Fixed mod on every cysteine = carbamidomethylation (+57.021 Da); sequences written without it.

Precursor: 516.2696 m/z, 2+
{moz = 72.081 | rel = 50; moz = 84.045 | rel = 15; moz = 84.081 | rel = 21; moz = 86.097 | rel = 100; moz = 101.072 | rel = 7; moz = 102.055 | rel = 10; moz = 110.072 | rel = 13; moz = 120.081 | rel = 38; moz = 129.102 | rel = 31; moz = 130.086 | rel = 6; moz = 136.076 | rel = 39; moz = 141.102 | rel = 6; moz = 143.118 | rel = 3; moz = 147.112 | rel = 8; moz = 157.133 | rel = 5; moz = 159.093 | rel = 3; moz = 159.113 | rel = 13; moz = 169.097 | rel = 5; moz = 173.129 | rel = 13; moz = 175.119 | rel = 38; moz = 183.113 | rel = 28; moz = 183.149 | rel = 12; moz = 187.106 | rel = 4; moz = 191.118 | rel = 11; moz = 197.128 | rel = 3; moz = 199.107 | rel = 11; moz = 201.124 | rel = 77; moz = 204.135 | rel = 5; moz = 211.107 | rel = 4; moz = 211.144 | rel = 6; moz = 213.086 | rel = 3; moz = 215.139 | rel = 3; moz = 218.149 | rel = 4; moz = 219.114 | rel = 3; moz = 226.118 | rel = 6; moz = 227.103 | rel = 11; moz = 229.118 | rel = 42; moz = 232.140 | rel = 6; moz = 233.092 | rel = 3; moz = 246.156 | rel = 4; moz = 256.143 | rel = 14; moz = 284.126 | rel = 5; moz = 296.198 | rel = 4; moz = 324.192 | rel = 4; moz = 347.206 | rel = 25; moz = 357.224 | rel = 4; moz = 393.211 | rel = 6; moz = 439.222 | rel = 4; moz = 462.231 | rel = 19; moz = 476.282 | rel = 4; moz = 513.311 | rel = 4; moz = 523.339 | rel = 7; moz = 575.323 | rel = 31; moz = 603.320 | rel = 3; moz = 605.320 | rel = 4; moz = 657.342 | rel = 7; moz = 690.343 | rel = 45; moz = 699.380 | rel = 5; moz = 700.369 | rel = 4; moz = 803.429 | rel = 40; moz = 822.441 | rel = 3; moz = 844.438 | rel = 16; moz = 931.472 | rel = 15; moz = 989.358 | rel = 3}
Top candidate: EVLDLDTAR
Confidence in the match: almost certain
Competing matches: none found
Chemical formula: C43H74N12O17
Calculated monoisotopic mass: 1030.5295 Da
Cleavages seen: 7 of 8
Source protein: Sulfite reductase [NADPH] subunit beta (BJF96_g9088, A0A2J8D6Q7)
Protein positions: 191-199
Protein's organism: Verticillium dahliae
Precursor neutral mass: 1030.525 Da
Peaks accounted for:
{moz = 72.081 | rel = 50 | assignment = immonium V; moz = 84.045 | rel = 15 | assignment = immonium E-H2O; moz = 84.081 | rel = 21 | assignment = ?; moz = 86.097 | rel = 100 | assignment = immonium L/I; moz = 101.072 | rel = 7 | assignment = ?; moz = 102.055 | rel = 10 | assignment = a1; moz = 110.072 | rel = 13 | assignment = ?; moz = 120.081 | rel = 38 | assignment = ?; moz = 129.102 | rel = 31 | assignment = ?; moz = 130.086 | rel = 6 | assignment = ?; moz = 136.076 | rel = 39 | assignment = ?; moz = 141.102 | rel = 6 | assignment = ?; moz = 143.118 | rel = 3 | assignment = ?; moz = 147.112 | rel = 8 | assignment = ?; moz = 157.133 | rel = 5 | assignment = ?; moz = 159.093 | rel = 3 | assignment = ?; moz = 159.113 | rel = 13 | assignment = ?; moz = 169.097 | rel = 5 | assignment = ?; moz = 173.129 | rel = 13 | assignment = ?; moz = 175.119 | rel = 38 | assignment = y1; moz = 183.113 | rel = 28 | assignment = ?; moz = 183.149 | rel = 12 | assignment = ?; moz = 187.106 | rel = 4 | assignment = ?; moz = 191.118 | rel = 11 | assignment = ?; moz = 197.128 | rel = 3 | assignment = ?; moz = 199.107 | rel = 11 | assignment = ?; moz = 201.124 | rel = 77 | assignment = a2; moz = 204.135 | rel = 5 | assignment = ?; moz = 211.107 | rel = 4 | assignment = b2-H2O; moz = 211.144 | rel = 6 | assignment = ?; moz = 213.086 | rel = 3 | assignment = ?; moz = 215.139 | rel = 3 | assignment = ?; moz = 218.149 | rel = 4 | assignment = ?; moz = 219.114 | rel = 3 | assignment = ?; moz = 226.118 | rel = 6 | assignment = ?; moz = 227.103 | rel = 11 | assignment = ?; moz = 229.118 | rel = 42 | assignment = b2; moz = 232.140 | rel = 6 | assignment = ?; moz = 233.092 | rel = 3 | assignment = ?; moz = 246.156 | rel = 4 | assignment = y2; moz = 256.143 | rel = 14 | assignment = ?; moz = 284.126 | rel = 5 | assignment = ?; moz = 296.198 | rel = 4 | assignment = ?; moz = 324.192 | rel = 4 | assignment = b3-H2O; moz = 347.206 | rel = 25 | assignment = y3; moz = 357.224 | rel = 4 | assignment = ?; moz = 393.211 | rel = 6 | assignment = y7-H2O²⁺; moz = 439.222 | rel = 4 | assignment = b4-H2O; moz = 462.231 | rel = 19 | assignment = y4; moz = 476.282 | rel = 4 | assignment = ?; moz = 513.311 | rel = 4 | assignment = ?; moz = 523.339 | rel = 7 | assignment = ?; moz = 575.323 | rel = 31 | assignment = y5; moz = 603.320 | rel = 3 | assignment = ?; moz = 605.320 | rel = 4 | assignment = ?; moz = 657.342 | rel = 7 | assignment = ?; moz = 690.343 | rel = 45 | assignment = y6; moz = 699.380 | rel = 5 | assignment = ?; moz = 700.369 | rel = 4 | assignment = ?; moz = 803.429 | rel = 40 | assignment = y7; moz = 822.441 | rel = 3 | assignment = ?; moz = 844.438 | rel = 16 | assignment = ?; moz = 931.472 | rel = 15 | assignment = ?; moz = 989.358 | rel = 3 | assignment = ?}

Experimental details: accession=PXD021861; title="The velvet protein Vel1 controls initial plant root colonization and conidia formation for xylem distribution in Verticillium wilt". The biological material was derived from Verticillium dahliae JR2. Sample details: strain: JR2; material: mycelium; medium: potato dextrose medium; time: 72 h growth; extract: GFP-Trap affinity pull-down. Proteins were subjected to digestion with trypsin. Measurements were performed with Q Exactive HF as the instrument. Fragment peaks have been charge-reduced to 1+ wherever their charge could be determined.